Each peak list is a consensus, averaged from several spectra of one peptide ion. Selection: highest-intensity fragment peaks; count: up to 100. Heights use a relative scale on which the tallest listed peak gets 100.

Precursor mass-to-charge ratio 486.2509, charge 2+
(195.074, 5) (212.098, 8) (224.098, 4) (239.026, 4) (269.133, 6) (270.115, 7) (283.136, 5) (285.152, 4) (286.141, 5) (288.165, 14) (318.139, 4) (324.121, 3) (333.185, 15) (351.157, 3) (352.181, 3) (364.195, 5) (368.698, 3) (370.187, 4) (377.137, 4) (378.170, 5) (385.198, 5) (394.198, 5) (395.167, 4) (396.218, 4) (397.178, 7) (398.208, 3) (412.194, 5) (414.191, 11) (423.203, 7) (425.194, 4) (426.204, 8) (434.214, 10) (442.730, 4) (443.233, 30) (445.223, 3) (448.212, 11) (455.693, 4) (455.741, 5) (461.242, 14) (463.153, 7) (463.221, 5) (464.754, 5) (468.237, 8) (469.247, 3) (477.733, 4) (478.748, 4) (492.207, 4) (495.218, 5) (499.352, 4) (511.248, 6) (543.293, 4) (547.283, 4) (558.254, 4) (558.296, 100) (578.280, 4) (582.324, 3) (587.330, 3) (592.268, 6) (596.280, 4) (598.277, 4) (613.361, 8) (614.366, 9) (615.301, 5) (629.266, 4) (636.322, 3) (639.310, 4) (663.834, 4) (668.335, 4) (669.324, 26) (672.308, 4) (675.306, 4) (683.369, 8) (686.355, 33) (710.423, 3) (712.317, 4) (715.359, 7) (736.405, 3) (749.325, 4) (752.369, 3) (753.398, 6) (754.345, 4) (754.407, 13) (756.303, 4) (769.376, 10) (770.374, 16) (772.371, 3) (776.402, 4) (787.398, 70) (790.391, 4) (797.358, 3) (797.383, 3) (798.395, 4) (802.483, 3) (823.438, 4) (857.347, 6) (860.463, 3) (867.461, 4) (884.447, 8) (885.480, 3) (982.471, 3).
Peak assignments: 333.19 is y2 | 461.24 is y3 | 558.30 is y4 | 686.36 is y5 | 787.40 is y6 | 394.20 is y6 2+ | 884.45 is y7 | 442.73 is y7 2+ | 286.14 is b3 | 414.19 is b4 | 511.25 is b5 | 639.31 is b6 | 443.23 is y3-H2O | 669.32 is y5-NH3 | 769.38 is y6-H2O | 770.37 is y6-NH3 | 385.20 is y6-H2O 2+ | 434.21 is y7-NH3 2+ | 477.73 is p-NH3 2+ | 412.19 is int. PQW
Candidates, best first:
#1 SPTQPQWK | 99%
Modifications: none
Elemental formula: C44H66N12O13
Matched intensity: 50%
Bonds covered: 6 of 7
Residues whose order the peaks leave open: W7-K8

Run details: Taxonomy: Zea mays. Fragmentation by CID.